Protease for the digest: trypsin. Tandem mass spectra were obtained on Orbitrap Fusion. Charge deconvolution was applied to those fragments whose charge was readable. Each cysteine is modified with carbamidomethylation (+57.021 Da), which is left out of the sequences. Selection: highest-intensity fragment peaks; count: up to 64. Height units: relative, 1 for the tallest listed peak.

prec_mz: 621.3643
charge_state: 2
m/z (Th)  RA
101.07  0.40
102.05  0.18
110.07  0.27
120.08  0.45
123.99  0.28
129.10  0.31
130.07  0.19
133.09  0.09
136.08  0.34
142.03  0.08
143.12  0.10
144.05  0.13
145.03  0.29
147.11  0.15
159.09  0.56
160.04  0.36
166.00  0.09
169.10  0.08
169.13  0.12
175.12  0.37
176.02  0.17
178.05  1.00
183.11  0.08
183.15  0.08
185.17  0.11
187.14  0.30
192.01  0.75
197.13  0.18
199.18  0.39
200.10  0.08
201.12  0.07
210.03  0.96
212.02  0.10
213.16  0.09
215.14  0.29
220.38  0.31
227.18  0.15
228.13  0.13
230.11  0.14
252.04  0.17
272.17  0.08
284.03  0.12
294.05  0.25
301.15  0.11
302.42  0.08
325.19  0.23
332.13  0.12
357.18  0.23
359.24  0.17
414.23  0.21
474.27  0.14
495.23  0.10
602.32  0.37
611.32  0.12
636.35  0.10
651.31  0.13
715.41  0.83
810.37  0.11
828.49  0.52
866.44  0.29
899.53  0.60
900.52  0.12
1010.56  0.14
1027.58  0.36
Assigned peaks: 715.41 y6, 899.53 y8, 828.49 y7, 101.07 Q immonium, 175.12 y1, 602.32 y5, 1027.58 y9, 187.14 a2, 215.14 b2, 325.19 b3-H2O, 357.18 int(IQD), 414.23 b4, 197.13 b2-H2O, 359.24 y3, 474.27 y4, 1010.56 y9-NH3, 301.15 int(TQA)
Suggested sequence: ITQAIIQDAIR (prob. 0.50) / LTQAIIQDAIR (prob. 0.50)
The sequence fits with Ile and with Leu.